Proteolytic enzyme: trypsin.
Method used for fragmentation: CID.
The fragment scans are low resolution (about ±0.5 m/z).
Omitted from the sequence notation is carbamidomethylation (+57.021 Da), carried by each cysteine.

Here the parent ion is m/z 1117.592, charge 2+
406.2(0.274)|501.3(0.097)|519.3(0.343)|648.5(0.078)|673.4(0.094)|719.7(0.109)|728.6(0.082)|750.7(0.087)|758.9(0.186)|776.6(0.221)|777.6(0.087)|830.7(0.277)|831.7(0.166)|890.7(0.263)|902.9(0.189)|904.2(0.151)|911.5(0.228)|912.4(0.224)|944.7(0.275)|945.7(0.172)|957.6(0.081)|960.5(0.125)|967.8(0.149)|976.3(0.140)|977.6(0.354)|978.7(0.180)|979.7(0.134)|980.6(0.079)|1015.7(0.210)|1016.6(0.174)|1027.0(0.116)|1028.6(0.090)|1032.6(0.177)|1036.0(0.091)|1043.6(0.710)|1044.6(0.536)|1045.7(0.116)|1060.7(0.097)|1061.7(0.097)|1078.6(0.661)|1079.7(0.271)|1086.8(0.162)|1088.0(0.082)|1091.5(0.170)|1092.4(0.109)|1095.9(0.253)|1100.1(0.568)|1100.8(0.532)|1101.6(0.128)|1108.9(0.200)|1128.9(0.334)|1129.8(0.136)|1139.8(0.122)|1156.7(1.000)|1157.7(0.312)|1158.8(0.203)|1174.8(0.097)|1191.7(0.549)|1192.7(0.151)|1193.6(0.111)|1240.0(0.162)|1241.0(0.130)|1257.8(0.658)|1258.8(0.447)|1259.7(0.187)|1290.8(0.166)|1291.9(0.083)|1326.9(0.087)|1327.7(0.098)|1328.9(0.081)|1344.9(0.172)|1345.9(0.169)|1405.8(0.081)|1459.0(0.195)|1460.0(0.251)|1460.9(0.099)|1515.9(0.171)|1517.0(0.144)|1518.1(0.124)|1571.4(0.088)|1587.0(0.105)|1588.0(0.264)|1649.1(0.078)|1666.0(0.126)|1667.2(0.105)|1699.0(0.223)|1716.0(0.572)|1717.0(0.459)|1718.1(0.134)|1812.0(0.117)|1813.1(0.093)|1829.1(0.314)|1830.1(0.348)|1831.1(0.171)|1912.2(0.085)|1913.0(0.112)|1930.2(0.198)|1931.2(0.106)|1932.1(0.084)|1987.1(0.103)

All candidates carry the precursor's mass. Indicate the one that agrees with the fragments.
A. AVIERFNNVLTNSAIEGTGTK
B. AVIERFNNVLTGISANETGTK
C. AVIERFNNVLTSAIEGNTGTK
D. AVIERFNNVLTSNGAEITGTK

D
Matching b and y ions: 20 for A, 18 for B, 20 for C and 27 for D.

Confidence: 99%
Annotated peaks:
ion	m/z
b10	1156.7
b9	1043.6
y11	1078.6
b11	1257.8
b16	1716.0
y12	1191.7
b9 iso1	1044.6
b16 iso1	1717.0
b11 iso1	1258.8
y10	977.6
b17 iso1	1830.1
y5	519.3
b17	1829.1
b10 iso1	1157.7
b7	830.7
b8	944.7
y4	406.2
y11 iso1	1079.7
y9	890.7
b16-NH3	1699.0
y8	776.6
a9	1015.7
parent-H2O²⁺	1108.9
b18	1930.2
b13	1459.0
y10 iso1	978.7
y19²⁺	1032.6
b12	1344.9
b8 iso1	945.7
b14	1515.9
b12 iso1	1345.9
y13	1290.8
b7 iso1	831.7
y12 iso1	1192.7
b14 iso1	1517.0
y18²⁺	976.3
y16	1666.0
b17-NH3	1812.0
b18-NH3	1913.0
b18 iso1	1931.2
b15	1587.0
y16 iso1	1667.2
b19	1987.1
b12-NH3	1327.7
y11-H2O	1060.7
b17-NH3 iso1	1813.1
b12-H2O	1326.9
y8 iso1	777.6
y13 iso1	1291.9
b12-NH3 iso1	1328.9
y6	648.5
y16-NH3	1649.1